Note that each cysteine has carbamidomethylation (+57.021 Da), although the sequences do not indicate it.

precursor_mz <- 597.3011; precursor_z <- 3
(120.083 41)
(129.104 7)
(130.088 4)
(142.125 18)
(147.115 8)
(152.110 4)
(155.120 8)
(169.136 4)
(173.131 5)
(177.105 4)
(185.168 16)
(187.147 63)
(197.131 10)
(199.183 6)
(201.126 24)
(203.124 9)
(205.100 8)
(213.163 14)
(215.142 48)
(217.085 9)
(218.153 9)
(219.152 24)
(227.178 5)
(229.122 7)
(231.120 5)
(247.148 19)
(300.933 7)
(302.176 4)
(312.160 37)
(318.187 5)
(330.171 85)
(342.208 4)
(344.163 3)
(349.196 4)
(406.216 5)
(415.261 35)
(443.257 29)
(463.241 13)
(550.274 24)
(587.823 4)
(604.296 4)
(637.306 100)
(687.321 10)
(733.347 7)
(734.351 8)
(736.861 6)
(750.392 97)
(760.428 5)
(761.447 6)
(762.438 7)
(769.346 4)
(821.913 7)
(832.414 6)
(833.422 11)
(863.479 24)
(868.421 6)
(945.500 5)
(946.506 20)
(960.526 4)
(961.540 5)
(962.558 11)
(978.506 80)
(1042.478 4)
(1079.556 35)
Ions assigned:
y_1	147.115
y_12^2	687.321
y_13^2	736.861
y_15^2	821.913
b_2	205.100
b_3	318.187
y_1-H2O	129.104
y_1-NH3	130.088
a_2	177.105
imm(F)	120.083
Top candidate: FGLVTTEHEDLTDGQK [strong]
Mods: none
Chemical formula: C77H120N20O29
Precursor mass error: +15.9 ppm
Bonds covered: 5 of 15
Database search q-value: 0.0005
Neutral mass: 1788.881 Da
Order not fixed by the main ion series: T5-Q15
Apparently also in the isolation window: ITDIISSGGMAK/2 at m/z 596.83, with b_2 215.142, y_2 218.153, b_3 330.171, y_3 349.196, y_4 406.216, b_4 443.257, y_5 463.241, y_6 550.274, y_7 637.306, y_8 750.392, y_9 863.479, y_10 978.506, y_11 1079.556

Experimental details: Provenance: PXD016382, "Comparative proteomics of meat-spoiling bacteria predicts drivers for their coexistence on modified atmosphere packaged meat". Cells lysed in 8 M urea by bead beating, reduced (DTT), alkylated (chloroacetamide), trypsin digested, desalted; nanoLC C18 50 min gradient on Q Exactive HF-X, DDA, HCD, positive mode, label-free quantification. The sample: material: bacterial cells; medium: meat simulation medium; time: exponential growth phase. Proteins were digested with trypsin. The peptide ions were fragmented by HCD; the mass spectrometer was Q Exactive HF-X.